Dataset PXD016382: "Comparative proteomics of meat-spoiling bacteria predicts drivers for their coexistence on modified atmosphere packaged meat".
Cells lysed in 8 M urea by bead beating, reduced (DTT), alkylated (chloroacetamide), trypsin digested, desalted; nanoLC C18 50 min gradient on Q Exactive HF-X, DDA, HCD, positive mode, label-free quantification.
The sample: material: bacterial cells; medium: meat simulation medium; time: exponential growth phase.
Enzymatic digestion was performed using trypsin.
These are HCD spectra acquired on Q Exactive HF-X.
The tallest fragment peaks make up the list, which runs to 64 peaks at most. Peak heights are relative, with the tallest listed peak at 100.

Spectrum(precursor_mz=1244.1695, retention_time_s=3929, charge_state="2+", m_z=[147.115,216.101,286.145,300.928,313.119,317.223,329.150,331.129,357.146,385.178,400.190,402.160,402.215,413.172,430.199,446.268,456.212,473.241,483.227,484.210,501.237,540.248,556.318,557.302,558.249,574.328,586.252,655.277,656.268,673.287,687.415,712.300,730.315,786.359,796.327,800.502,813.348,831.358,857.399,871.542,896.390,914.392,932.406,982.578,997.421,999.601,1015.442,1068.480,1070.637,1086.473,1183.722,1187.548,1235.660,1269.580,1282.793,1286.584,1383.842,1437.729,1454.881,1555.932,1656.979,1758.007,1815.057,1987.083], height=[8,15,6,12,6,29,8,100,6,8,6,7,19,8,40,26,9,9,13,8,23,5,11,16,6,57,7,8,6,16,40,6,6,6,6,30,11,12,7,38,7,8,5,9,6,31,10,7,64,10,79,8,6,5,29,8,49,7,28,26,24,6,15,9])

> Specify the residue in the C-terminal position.
It is lysine (K).

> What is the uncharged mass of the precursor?
It is 2486.324 Da, since (m/z − 1.00728) × 2 gives that value.

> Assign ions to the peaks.
* 147.115 = y_1
* 317.223 = y_3
* 446.268 = y_4
* 574.328 = y_5
* 687.415 = y_6
* 800.502 = y_7
* 871.542 = y_8
* 999.601 = y_9
* 1070.637 = y_10
* 1183.722 = y_11
* 1282.793 = y_12
* 1383.842 = y_13
* 1454.881 = y_14
* 1555.932 = y_15
* 1656.979 = y_16
* 1815.057 = y_18
* 1987.083 = y_20
* 216.101 = b_2
* 331.129 = b_3
* 430.199 = b_4
* 501.237 = b_5
* 673.287 = b_7
* 730.315 = b_8
* 831.358 = b_9
* 932.406 = b_10
* 556.318 = y_5-H2O
* 557.302 = y_5-NH3
* 982.578 = y_9-NH3
* 313.119 = b_3-H2O
* 413.172 = b_4-NH3
* 483.227 = b_5-H2O
* 484.210 = b_5-NH3
* 540.248 = b_6-H2O
* 655.277 = b_7-H2O
* 656.268 = b_7-NH3
* 712.300 = b_8-H2O
* 813.348 = b_9-H2O
* 914.392 = b_10-H2O
* 1015.442 = b_11-H2O
* 473.241 = a_5
* 1235.660 = p-NH3^2
* 286.145 = int(DVA)
* 329.150 = int(NDV)
* 400.190 = int(NDVA)

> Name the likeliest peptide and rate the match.
TNDVAGDGTTTATVLAQALIQEGLK (99%)

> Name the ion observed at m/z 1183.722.
The peak at m/z 1183.722 is the ion y_11, which here means the last 11 residues (LAQALIQEGLK), charge 1+.

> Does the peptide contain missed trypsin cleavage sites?
Zero missed sites.

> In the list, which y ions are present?
y1, y3, y4, y5, y6, y7, y8, y9, y10, y11, y12, y13, y14, y15, y16, y18 and y20.